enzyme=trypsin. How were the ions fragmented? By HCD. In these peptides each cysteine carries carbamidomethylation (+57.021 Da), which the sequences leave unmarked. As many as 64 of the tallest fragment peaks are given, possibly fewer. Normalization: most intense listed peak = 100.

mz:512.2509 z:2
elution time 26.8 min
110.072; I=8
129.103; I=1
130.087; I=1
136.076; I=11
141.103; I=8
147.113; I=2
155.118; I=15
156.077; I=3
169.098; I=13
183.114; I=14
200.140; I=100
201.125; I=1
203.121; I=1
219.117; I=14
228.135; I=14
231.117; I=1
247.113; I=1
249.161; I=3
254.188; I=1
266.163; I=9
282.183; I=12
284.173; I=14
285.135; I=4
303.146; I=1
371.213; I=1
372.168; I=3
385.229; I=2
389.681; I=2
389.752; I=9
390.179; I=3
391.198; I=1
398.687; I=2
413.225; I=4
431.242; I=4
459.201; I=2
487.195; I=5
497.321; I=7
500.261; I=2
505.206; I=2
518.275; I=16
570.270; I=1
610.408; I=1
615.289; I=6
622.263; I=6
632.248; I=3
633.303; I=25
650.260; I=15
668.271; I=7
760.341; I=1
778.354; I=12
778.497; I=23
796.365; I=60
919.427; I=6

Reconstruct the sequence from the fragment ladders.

The uncharged mass of the precursor at m/z 512.2509 (2+) is 1022.487 Da.

Reading the y ions from the C-terminus, with water plus a proton (19.018) as the start:
y1 147.113: +128.095 = K
y2 284.173: +137.060 = H
y3 431.242: +147.069 = F
y4 518.275: +87.033 = S
y5 633.303: +115.028 = a mass that would fit D
y6 796.365: +163.062 = Y
Remainder from the last y ion to MH+: 227.13 = a gap consistent with A + R, or L/I + N, or Q + V

For the b series, read from the N-terminus and start from a proton (1.007):
b2 228.135: +227.128 = a gap consistent with A + R, or L/I + N, or Q + V
b3 391.198: +163.063 = Y

These steps get as far as [227.128]Y[115.028]SFHK, leaving the gaps open.

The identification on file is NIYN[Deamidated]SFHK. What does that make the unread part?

NI accounts for the 227.128 gap (calc. 227.127).
N[Deamidated] accounts for the 115.028 gap (calc. 115.027).
The whole peptide comes to 1022.482 Da, against 1022.487 measured.

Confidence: 99%
Marked peaks:
110.07  Imm-H
129.10  y1-H2O
130.09  y1-NH3
136.08  Imm-Y
147.11  y1
200.14  a2
228.14  b2
266.16  y2-H2O
284.17  y2
285.14  internal FH
372.17  internal SFH
389.68  y6-H2O++
391.20  b3
398.69  y6++
431.24  y3
487.20  internal N[Deamidated]SFH
500.26  y4-H2O
518.28  y4
615.29  y5-H2O
633.30  y5
778.35  y6-H2O
796.37  y6